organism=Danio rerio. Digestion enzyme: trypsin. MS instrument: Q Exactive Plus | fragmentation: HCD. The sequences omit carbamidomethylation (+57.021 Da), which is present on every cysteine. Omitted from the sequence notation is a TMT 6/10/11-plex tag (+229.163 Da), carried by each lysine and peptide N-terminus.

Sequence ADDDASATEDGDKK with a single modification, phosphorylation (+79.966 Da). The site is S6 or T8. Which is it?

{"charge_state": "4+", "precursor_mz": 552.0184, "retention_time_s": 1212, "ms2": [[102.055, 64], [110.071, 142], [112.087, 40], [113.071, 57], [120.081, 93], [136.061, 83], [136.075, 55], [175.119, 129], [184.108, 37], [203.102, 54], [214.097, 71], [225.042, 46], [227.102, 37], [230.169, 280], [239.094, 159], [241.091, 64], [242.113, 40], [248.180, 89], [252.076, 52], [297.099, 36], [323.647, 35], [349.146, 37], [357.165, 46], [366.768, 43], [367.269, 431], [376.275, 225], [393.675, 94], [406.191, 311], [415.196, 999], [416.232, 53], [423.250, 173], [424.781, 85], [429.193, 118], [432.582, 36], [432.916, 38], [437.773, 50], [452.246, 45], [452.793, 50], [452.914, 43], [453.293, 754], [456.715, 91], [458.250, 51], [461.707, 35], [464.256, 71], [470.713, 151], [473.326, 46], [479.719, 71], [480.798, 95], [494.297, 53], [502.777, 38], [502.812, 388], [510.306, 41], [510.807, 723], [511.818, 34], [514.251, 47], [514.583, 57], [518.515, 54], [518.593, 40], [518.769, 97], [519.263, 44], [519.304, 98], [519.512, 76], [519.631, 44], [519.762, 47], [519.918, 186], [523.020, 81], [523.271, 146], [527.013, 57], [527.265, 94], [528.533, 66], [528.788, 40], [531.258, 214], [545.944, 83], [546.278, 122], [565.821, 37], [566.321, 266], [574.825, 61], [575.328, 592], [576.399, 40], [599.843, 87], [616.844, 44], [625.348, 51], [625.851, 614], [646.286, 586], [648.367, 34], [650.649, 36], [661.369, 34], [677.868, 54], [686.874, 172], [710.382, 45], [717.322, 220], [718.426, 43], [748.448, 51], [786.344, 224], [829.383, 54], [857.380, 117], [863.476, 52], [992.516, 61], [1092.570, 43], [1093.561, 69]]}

Ion(s) y7++ at 625.851 and y8++ at 661.369: match for S6, no match for T8. Localized to S6: ADDDAS(+79.97)ATEDGDKK.

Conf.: almost certain, 99%
Peak assignments: 376.275 -> y1+, 367.269 -> y2++, 424.781 -> y3++, 453.293 -> y4++, 510.807 -> y5++, 575.328 -> y6++, 625.851 -> y7++, 661.369 -> y8++, 416.232 -> b2+, 531.258 -> b3+, 646.286 -> b4+, 717.322 -> b5+, 566.321 -> y6-H2O++, 616.844 -> y7-H2O++, 829.383 -> y11-NH3++, 786.344 -> b6-H3PO4+, 857.380 -> b7-H3PO4+, 102.055 -> E immonium, 230.169 -> tag ion